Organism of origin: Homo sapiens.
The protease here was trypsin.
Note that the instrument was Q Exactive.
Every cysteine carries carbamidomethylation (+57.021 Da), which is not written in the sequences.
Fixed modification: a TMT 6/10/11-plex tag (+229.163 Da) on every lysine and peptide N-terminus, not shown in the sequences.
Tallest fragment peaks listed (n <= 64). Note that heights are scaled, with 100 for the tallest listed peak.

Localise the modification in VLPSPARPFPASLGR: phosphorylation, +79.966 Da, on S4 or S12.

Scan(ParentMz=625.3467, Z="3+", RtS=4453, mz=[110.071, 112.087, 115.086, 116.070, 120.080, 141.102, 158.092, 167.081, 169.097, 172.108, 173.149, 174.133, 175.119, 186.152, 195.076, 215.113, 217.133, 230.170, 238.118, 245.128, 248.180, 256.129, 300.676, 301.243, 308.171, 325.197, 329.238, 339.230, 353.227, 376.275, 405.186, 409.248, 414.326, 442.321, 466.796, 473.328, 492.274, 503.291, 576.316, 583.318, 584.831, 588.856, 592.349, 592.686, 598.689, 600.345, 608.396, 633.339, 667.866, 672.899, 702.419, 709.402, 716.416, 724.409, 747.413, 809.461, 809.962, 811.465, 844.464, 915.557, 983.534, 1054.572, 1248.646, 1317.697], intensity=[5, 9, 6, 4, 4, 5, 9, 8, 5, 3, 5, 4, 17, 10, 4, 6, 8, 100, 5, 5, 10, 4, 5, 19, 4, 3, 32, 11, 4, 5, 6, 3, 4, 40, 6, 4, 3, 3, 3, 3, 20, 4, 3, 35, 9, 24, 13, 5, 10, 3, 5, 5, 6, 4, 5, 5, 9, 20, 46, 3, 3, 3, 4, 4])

Result: site S4, VLPS[Phospho]PARPFPASLGR. The observation of y11++ at 584.831, y6 at 600.345 and y8 at 844.464 is consistent with S4 and inconsistent with S12.

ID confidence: secure
Matched peaks: {"112.087": "imm R-NH3", "120.080": "imm F", "141.102": "PA-CO internal", "158.092": "y1-NH3", "169.097": "PA internal", "175.119": "y1", "215.113": "y2-NH3", "217.133": "PF-CO internal", "230.170": "whole tag", "238.118": "PAS-H2O internal", "245.128": "PF internal", "256.129": "PAS internal", "300.676": "y6++", "301.243": "a1", "325.197": "PAR internal", "329.238": "b1", "414.326": "a2", "442.321": "b2", "466.796": "b7-H3PO4++", "492.274": "y9-NH3++", "503.291": "y5", "576.316": "y11-NH3++", "583.318": "y6-NH3", "584.831": "y11++", "588.856": "b9-H3PO4++", "592.686": "parent-H3PO4+++", "600.345": "y6", "608.396": "b4-H3PO4", "667.866": "y13-H3PO4++", "672.899": "b11-H3PO4++", "716.416": "b12-H3PO4++", "724.409": "y14-H3PO4++", "747.413": "y7", "844.464": "y8", "983.534": "y9-NH3", "1054.572": "y10-NH3"}